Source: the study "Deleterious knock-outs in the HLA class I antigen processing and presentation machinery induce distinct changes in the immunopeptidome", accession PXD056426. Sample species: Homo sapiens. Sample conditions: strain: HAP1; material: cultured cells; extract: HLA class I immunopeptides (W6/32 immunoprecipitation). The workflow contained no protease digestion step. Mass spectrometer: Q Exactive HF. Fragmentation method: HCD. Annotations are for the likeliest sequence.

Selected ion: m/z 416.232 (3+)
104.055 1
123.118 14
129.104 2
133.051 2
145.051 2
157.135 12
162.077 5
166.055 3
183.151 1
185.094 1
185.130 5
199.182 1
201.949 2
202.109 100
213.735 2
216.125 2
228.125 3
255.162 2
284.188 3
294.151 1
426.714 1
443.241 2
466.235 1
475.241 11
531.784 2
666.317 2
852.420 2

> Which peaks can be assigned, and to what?
157.135: a2
475.241: y8^2
185.130: b2
166.055: y1
531.784: y9^2
443.241: y8-CH4SO^2
852.420: y7
666.317: y5
426.714: y7^2
104.055: immonium M
466.235: y8-H2O^2
294.151: y2

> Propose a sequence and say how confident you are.
ALLPSVKEDKM[Oxidation]
Probability correct: 0.99
Could also be: n/a

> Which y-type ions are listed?
y1, y2, y5, y7, y8 and y9.